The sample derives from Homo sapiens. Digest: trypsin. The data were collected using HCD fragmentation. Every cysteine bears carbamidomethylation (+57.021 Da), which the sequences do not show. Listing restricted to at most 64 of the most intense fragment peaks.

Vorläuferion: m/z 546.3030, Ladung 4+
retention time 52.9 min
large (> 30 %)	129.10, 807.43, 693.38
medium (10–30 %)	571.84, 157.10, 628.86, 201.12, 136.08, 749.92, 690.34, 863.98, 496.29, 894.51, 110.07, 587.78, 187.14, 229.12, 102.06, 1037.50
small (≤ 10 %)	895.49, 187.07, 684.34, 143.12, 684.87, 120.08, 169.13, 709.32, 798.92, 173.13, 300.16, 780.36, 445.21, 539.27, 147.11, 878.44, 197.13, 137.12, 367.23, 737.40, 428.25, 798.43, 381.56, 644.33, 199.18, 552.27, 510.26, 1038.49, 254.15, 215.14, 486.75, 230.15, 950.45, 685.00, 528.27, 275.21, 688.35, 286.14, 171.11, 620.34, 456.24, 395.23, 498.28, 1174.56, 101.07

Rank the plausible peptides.
GVEGLIDIENPNRVAQTTKK [near certain, 99%]

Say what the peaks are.
immonium Q = 101.07; immonium E = 102.06; a2 = 129.10; GL-CO internal = 143.12; y1 = 147.11; b2 = 157.10; GL internal = 171.11; EG internal = 187.07; VE-CO internal = 201.12; VE internal = 229.12; y4-H2O^2+ = 230.15; y2 = 275.21; b3 = 286.14; EGL internal = 300.16; y10^3+ = 381.56; a5 = 428.25; b5 = 456.24; y10^2+ = 571.84; y11-NH3^2+ = 620.34; y11^2+ = 628.86; y12-NH3^2+ = 684.87; y12^2+ = 693.38; y13^2+ = 749.92; y14-H2O^2+ = 798.43; y14-NH3^2+ = 798.92; y14^2+ = 807.43; y15^2+ = 863.98

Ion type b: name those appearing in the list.
b2, b3 and b5.

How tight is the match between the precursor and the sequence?
The calculated m/z is 546.3011, so the error is +3.5 ppm.